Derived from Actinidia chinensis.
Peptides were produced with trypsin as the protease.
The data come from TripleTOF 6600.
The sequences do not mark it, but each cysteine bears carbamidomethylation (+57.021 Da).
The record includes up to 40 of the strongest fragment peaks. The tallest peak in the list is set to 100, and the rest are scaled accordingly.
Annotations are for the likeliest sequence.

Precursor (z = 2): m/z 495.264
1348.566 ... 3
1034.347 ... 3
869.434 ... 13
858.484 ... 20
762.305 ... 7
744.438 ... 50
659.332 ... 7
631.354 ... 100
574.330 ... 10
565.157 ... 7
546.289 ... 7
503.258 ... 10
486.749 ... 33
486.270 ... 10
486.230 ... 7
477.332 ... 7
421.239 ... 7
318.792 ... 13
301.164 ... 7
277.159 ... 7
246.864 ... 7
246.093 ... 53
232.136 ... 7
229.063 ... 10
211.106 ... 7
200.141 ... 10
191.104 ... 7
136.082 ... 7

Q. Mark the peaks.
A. 574.33 y5, 631.35 y6 +G, 744.44 y7 +I, 858.48 y8 +N, 246.09 b2 +MN, 659.33 b6, 229.06 b2-17, 486.75 p-17^2, 301.16 internal-GSR

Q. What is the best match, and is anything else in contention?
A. MNIGSRPSK (confidence 0.99)

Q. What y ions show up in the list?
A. y5, y6, y7 and y8.

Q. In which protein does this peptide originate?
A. phosphoenolpyruvate carboxylase (CEY00_Acc19136, A0A2R6QCK3), residues 748 to 756; number of other genes with the same peptide: 3.

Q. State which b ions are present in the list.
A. b2 and b6.